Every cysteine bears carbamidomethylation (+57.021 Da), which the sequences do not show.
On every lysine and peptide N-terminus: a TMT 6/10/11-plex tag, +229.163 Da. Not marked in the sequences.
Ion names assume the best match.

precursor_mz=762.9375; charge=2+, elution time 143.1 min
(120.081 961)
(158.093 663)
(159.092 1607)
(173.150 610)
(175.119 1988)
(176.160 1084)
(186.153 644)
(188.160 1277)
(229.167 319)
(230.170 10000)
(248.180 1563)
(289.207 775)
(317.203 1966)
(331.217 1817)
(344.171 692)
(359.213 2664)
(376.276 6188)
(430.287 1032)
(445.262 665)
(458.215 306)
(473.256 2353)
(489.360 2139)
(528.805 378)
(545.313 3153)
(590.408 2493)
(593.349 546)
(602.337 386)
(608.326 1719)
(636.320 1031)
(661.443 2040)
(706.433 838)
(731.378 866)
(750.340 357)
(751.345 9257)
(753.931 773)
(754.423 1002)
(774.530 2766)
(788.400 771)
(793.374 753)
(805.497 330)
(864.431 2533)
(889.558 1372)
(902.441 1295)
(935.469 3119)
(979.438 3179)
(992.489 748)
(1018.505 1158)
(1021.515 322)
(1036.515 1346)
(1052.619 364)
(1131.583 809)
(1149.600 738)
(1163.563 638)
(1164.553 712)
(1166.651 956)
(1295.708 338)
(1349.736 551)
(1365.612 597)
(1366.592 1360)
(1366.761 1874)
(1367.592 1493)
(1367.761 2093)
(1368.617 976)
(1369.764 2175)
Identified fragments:
376.28	y(1) +K
489.36	y(2) +L
590.41	y(3) +T
661.44	y(4) +A
774.53	y(5) +L
889.56	y(6) +D
1052.62	y(7) +Y
359.21	b(1) +E
473.26	b(2) +N
636.32	b(3) +Y
751.35	b(4) +D
864.43	b(5) +L
935.47	b(6) +A
1036.52	b(7) +T
1149.60	b(8) +L
1018.51	b(7)-H2O
1131.58	b(8)-H2O
331.22	a(1)
445.26	a(2)
608.33	a(3)
753.93	precursor-H2O^2
754.42	precursor-NH3^2
230.17	intact tag
Best match: ENYDLATLK (firm, 99%)
Molecular formula: C63[13C]8H115N13[15N]2O21
Theoretical neutral mass: 1523.8601 Da
Bonds covered: 8 of 8
Specificity: one end was not made by the enzyme
Residues the ladder does not order: none

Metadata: organism=Homo sapiens. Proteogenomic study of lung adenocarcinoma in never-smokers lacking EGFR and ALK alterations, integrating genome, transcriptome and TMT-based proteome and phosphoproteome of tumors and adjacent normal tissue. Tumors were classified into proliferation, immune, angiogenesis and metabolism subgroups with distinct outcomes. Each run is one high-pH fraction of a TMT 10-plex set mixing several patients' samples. Experimental condition: material: lung tissue; clinical group: never-smoker lung adenocarcinoma without EGFR or ALK alteration; extract: tryptic peptides, high-pH reversed-phase fraction, global proteome; fraction: 12. Protein cleavage by trypsin. Acquired on Q Exactive with HCD.